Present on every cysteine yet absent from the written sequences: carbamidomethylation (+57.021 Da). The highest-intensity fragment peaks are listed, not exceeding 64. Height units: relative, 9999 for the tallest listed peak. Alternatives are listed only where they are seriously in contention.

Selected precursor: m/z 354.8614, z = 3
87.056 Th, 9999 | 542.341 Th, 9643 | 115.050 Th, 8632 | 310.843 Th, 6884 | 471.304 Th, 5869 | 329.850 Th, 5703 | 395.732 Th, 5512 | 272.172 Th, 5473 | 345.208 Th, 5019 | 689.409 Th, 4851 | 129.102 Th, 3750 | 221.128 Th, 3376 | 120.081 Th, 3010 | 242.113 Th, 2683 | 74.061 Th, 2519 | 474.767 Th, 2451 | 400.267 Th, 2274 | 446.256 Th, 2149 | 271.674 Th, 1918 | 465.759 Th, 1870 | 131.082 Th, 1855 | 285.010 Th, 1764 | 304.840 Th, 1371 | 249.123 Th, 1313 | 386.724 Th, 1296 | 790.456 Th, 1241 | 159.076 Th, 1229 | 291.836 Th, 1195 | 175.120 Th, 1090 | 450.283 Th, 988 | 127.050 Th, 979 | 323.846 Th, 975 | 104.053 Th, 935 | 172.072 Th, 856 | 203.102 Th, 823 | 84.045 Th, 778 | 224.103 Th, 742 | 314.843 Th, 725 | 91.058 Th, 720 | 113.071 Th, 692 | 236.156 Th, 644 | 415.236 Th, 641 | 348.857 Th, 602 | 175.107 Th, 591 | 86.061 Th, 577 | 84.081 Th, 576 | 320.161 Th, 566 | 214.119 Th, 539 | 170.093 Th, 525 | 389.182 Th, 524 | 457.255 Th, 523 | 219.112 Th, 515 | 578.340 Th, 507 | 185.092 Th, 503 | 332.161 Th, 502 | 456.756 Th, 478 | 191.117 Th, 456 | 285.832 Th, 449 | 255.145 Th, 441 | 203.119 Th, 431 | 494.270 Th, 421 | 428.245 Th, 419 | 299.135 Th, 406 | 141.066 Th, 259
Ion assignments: 175.12 = y1, 272.17 = y2, 400.27 = y3, 471.30 = y4, 236.16 = y4²⁺, 542.34 = y5, 271.67 = y5²⁺, 689.41 = y6, 345.21 = y6²⁺, 790.46 = y7, 395.73 = y7²⁺, 446.26 = y8²⁺, 474.77 = y9²⁺, 115.05 = b2, 172.07 = b3, 255.15 = y2-NH3, 386.72 = y7-H2O²⁺, 465.76 = y9-H2O²⁺, 494.27 = y10-H2O²⁺, 87.06 = a2, 348.86 = parent-H2O³⁺, 131.08 = int. GT-CO, 141.07 = int. GT-H2O, 159.08 = int. GT, 175.11 = int. TT-CO, 185.09 = int. TT-H2O, 191.12 = int. FA-CO, 203.10 = int. TT, 219.11 = int. FA, 221.13 = int. TF-CO, 249.12 = int. TF, 320.16 = int. TFA, 74.06 = imm. T, 84.08 = imm. K-NH3, 120.08 = imm. F
Sequences that fit:
  GGGTTFAAKPR [99%]
Calculated mass: 1061.5618 Da; Precursor error: +0.5 ppm; Matched intensity: 71%; From protein: Large ribosomal subunit protein uL4 (rplD, Q9HWD6); Position in protein: 79-89; Organism: Pseudomonas aeruginosa

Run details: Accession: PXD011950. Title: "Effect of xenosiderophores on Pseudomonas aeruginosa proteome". This sample is of Pseudomonas aeruginosa PAO1 origin. Cells lysed by sonication; protein precipitated with ammonium acetate in methanol, reduced, alkylated and digested with trypsin; nanoLC-MS/MS on an EASY-nLC 1000 with a Q Exactive Plus, label-free shotgun proteomics. Sample conditions: strain: PAO1; material: cell lysate; medium: iron-starvation medium. Enzyme: trypsin.